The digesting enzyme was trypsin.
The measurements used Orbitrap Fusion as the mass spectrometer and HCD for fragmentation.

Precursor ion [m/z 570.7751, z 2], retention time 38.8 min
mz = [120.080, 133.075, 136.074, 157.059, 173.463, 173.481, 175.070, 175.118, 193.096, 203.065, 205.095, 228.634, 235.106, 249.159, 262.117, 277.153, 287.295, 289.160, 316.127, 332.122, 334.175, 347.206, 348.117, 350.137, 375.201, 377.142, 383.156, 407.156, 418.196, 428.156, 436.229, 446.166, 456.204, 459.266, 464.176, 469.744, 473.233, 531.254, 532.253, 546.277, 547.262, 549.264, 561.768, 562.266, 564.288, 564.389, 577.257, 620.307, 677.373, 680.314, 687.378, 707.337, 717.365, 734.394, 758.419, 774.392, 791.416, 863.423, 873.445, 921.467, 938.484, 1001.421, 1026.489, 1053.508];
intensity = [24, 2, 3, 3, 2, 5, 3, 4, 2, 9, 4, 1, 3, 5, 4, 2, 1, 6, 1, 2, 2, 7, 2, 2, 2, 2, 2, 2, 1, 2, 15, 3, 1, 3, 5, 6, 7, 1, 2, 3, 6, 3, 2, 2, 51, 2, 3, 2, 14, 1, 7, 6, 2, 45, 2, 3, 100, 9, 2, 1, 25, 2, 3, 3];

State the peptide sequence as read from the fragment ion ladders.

Neutral mass 1139.536 Da (precursor m/z 570.7751, 2+).

Here is the y series, read from the C-terminus and starting from water plus a proton (19.018):
y1 175.118: +156.100 = R
y2 289.160: +114.042 = N
y3 436.229: +147.069 = F
y4 564.288: +128.059 = Q
y5 677.373: +113.085 = L/I
y6 734.394: +57.021 = G
y7 791.416: +57.022 = G
y8 938.484: +147.068 = F
y9 1053.508: +115.024 = D
Remaining mass between the last y ion and MH+: 87.03 = S

b series | from N-terminus | start H+ (1.007):
b2 203.065: +202.058 = a gap, perhaps A + M, or D + S
b3 350.137: +147.072 = F
b4 407.156: +57.019 = G
b5 464.176: +57.020 = G
b6 577.257: +113.081 = L/I

So the match is SDFGGIQFNR, and its mass works out to 1139.536 Da. The steps do not tell L from I, so the letters chosen there are not shown by the ladders.

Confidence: very high, 99%
Assigned peaks:
791.416: y7
564.288: y4
734.394: y6
938.484: y8
120.080: F immonium
436.229: y3
677.373: y5
203.065: b2
547.262: y4-NH3
469.744: y8(2+)
289.160: y2
464.176: b5
175.118: y1
205.095: int(FG)
262.117: int(FN)
175.070: a2
446.166: b5-H2O
549.264: a6
774.392: y7-NH3
546.277: y4-H2O
1053.508: y9
577.257: b6
332.122: b3-H2O
717.365: y6-NH3
407.156: b4
375.201: int(FGGI)
350.137: b3
562.266: p-NH3(2+)
561.768: p-H2O(2+)
377.142: int(DFGG)